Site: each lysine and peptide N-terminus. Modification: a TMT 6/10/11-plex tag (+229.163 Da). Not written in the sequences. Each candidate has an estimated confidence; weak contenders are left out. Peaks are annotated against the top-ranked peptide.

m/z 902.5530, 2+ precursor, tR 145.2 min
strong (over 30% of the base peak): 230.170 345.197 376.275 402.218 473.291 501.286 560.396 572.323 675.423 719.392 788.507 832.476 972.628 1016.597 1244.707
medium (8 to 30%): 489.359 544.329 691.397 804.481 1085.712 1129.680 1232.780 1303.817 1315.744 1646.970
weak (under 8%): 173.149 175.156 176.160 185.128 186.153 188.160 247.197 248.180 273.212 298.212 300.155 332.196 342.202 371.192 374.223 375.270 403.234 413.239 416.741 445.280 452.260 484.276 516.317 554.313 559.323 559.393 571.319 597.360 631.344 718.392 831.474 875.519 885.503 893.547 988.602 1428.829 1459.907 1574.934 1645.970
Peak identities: 185.13 internal LA, 230.17 tag ion, 298.21 internal LAL, 300.16 internal IDA, 332.20 internal AFL, 342.20 internal LID, 345.20 b1, 374.22 a2, 376.28 y1, 402.22 b2, 403.23 internal AFLA, 413.24 internal ALID, 445.28 internal FLAL, 473.29 a3, 489.36 y2, 501.29 b3, 544.33 a4, 554.31 b4-H2O, 560.40 y3, 572.32 b4, 675.42 y4, 691.40 a5, 719.39 b5, 788.51 y5, 804.48 a6, 832.48 b6, 885.50 b7-H2O, 893.55 p-H2O++, 972.63 y7, 988.60 a8, 1016.60 b8, 1085.71 y8, 1129.68 b9, 1232.78 y9, 1244.71 b10, 1303.82 y10, 1315.74 b11, 1428.83 b12, 1459.91 y12
What it could be:
* DGVAFLALIDAIK 99%
PTMs: only the fixed ones; Chemical formula: C79[13C]8H144N16[15N]2O22; Precursor error: +0.2 ppm; From protein: Muscle-specific protein 300 kDa (Msp300, M9MRD1); Protein's organism: Drosophila melanogaster; Measured neutral mass: 1803.091 Da; Residues whose order the peaks leave open: A7-L8

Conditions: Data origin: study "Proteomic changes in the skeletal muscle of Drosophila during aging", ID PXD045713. Organism: Drosophila melanogaster. The sample: run type: fraction series; strain: w1118; material: thorax (skeletal muscle), male; mixed conditions: age 1 week and 8 weeks; fraction: 9. Enzymatic digestion was performed using trypsin. Instrument = Orbitrap Fusion; fragmentation = HCD.